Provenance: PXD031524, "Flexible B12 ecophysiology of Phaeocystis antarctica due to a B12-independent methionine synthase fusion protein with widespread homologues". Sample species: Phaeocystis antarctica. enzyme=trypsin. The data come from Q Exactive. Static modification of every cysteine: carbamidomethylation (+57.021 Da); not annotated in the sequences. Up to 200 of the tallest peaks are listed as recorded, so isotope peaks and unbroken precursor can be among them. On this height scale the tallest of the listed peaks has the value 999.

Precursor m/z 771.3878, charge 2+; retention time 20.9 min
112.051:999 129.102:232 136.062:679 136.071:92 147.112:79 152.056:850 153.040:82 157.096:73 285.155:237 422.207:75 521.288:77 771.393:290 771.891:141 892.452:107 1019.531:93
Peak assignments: 129.102 -> a2; 147.112 -> y1; 157.096 -> b2; 285.155 -> b3; 422.207 -> y3; 521.288 -> b5; 771.393 -> precursor^2; 771.891 -> precursor^2 iso1; 892.452 -> y8; 1019.531 -> b10
Sequence: VGQVHEGQLATM(ox)QK
Est. probability: 0.99
Alternatives: nothing close
PTMs: oxidation on M12; Elemental formula: C64H108N20O22S; Calculated monoisotopic mass: 1540.7668 Da; Explained intensity: 34%; Bond coverage: 7 of 13; Protein match: 50S ribosomal protein L35 (PANT1444_LOCUS186, A0A7S0H8E6); Location: 106-119; Protein's organism: Phaeocystis antarctica; Order not fixed by the main ion series: V1-G2, V4-H5, G7-A10, M12-Q13